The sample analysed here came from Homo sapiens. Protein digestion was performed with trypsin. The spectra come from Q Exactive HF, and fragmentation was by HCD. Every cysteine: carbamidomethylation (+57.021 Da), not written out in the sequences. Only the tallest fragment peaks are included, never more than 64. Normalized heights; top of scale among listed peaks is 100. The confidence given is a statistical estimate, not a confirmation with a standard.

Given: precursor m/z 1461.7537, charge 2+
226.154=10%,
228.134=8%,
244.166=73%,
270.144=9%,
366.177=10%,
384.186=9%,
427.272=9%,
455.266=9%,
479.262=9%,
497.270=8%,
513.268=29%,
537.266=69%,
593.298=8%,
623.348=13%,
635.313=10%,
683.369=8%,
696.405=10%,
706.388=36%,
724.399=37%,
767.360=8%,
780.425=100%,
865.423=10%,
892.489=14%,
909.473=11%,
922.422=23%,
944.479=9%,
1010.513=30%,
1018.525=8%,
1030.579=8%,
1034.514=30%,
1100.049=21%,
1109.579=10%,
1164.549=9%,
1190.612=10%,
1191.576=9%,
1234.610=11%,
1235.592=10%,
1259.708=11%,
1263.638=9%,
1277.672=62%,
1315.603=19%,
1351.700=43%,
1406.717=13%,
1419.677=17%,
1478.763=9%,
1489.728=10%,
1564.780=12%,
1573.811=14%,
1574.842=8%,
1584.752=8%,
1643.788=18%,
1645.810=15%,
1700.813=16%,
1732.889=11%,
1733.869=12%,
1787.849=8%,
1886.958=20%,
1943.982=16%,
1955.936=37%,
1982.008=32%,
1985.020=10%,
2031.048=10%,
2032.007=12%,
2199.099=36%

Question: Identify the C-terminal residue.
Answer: The residue is lysine (K).

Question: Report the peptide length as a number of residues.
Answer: The peptide is 33 residues long.

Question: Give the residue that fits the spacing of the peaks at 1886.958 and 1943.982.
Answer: The difference is 57.024, which corresponds to glycine (G), residue mass 57.021.

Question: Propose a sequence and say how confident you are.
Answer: AGVLGGPATPASGPGPASAEPAVTEPGLGPDPK
Conf.: 0.99

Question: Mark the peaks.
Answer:
226.154 → y2-H2O
228.134 → b3
244.166 → y2
270.144 → internal-PAT
455.266 → b6
513.268 → y5
537.266 → internal-PGLGPD
623.348 → b8
683.369 → y7
696.405 → a9
706.388 → b9-H2O
724.399 → b9
780.425 → y8
892.489 → b11
909.473 → y9
1010.513 → y10
1018.525 → b13-H2O
1100.049 → y24^2
1109.579 → y11
1190.612 → b15
1234.610 → y27^2
1277.672 → y13
1406.717 → y14
1564.780 → y16
1645.810 → b20
1732.889 → y18
1886.958 → y20
1943.982 → y21
2199.099 → y24

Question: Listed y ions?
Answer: y2, y5, y7, y8, y9, y10, y11, y13, y14, y16, y18, y20, y21, y24 and y27.